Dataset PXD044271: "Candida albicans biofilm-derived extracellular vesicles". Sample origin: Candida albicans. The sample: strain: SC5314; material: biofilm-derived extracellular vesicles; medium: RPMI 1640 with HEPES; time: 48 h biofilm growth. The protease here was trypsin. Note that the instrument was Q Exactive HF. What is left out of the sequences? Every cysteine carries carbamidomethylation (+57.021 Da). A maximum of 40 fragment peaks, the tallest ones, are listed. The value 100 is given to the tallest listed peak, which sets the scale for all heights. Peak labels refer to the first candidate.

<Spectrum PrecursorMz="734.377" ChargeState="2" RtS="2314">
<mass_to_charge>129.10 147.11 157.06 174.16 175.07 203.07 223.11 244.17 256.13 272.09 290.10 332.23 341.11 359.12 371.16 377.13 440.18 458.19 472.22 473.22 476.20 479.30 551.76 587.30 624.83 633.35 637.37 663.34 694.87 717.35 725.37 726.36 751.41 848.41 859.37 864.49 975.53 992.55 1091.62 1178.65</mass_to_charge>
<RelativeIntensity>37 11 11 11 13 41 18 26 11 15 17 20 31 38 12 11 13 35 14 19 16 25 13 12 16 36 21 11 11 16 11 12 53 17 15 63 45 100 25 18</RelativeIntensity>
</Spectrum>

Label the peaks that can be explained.
y1 +K 147.11; y3 +GK 332.23; y4 +F 479.30; y6 +SA 637.37; y7 +N 751.41; y8 +L 864.49; y9 +Q 992.55; y10 +V 1091.62; y11 +S 1178.65; y12++ +S 633.35; b2 +SD 203.07; b3 +S 290.10; b4 +S 377.13; b5 +V 476.20; b7 +QL 717.35; y1-H2O 129.10; y9-NH3 975.53; y12-NH3++ 624.83; b3-H2O 272.09; b4-H2O 359.12; b5-H2O 458.19; a2 175.07; precursor-H2O++ 725.37

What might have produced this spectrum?
SDSSVQLNSAFGKK (0.99)